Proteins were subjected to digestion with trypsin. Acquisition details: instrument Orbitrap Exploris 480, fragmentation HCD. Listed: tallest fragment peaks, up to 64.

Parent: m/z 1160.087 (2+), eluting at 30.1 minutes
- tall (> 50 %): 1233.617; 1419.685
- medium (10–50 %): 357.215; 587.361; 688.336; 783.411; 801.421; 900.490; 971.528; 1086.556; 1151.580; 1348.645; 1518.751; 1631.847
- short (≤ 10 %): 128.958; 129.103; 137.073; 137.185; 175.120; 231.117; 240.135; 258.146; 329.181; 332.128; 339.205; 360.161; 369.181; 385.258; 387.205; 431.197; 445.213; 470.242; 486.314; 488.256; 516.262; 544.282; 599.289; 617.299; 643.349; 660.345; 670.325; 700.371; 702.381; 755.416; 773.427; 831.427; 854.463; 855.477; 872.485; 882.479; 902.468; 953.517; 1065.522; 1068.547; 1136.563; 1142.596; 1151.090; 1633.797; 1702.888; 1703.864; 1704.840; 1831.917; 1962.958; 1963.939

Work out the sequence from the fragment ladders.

The uncharged mass of the precursor at m/z 1160.087 (2+) is 2318.159 Da.

Reading from the C-terminal end, the y series starts at water plus a proton (19.018):
y1 175.120: +156.102 = R
y3 385.258: +210.138 = a gap that could be L/I + P
y? 702.381: +317.123 = a gap that could be M + W
y? 831.427: +129.046 = E
y? 902.468: +71.041 = A
y? 1065.522: +163.054 = Y
y? 1136.563: +71.041 = A
y? 1233.617: +97.054 = P
y? 1348.645: +115.028 = D
y? 1419.685: +71.040 = A
y? 1518.751: +99.066 = V
y? 1631.847: +113.096 = L/I
y? 1702.888: +71.041 = A
y? 1831.917: +129.029 = E
y? 1962.958: +131.041 = M
Spacing between the final y ion and MH+: 356.21 = unidentified residues

b series, N-terminal residue first, counted from a proton (1.007):
b2 258.146: +257.139 = a gap that could be E + K, or R + T
b3 357.215: +99.069 = V
b4 488.256: +131.041 = M
b5 617.299: +129.043 = E
b6 688.336: +71.037 = A
b7 801.421: +113.085 = L/I
b8 900.490: +99.069 = V
b9 971.528: +71.038 = A
b10 1086.556: +115.028 = D

Putting the steps together: <257.139>VMEALVADPAYAE<317.123><210.138>R. This is not a full sequence. L is written for L/I.

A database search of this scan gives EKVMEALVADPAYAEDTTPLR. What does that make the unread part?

EK accounts for the 257.139 gap (calc. 257.138).
DTT accounts for the 317.123 gap (calc. 317.122).
PL accounts for the 210.138 gap (calc. 210.137).
Calculated mass 2318.146 Da; observed 2318.159 Da.

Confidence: confident
Peak identities: y1 +R 175.120; y3 +PL 385.258; y6 +DTT 702.381; y7 +E 831.427; y8 +A 902.468; y9 +Y 1065.522; y10 +A 1136.563; y11 +P 1233.617; y12 +D 1348.645; y13 +A 1419.685; y14 +V 1518.751; y15 +L 1631.847; y16 +A 1702.888; y17 +E 1831.917; y18 +M 1962.958; b2 +EK 258.146; b3 +V 357.215; b4 +M 488.256; b5 +E 617.299; b6 +A 688.336; b7 +L 801.421; b8 +V 900.490; b9 +A 971.528; b10 +D 1086.556; b2-H2O 240.135; b3-H2O 339.205; b4-H2O 470.242; b5-H2O 599.289; b6-H2O 670.325; b7-H2O 783.411; b8-H2O 882.479; b9-H2O 953.517; b10-H2O 1068.547; a6 660.345; a7 773.427; precursor-H2O^2+ 1151.090; precursor-NH3^2+ 1151.580; internal VM 231.117; internal MEA 332.128; internal VME 360.161; internal VMEA 431.197; internal MEAL 445.213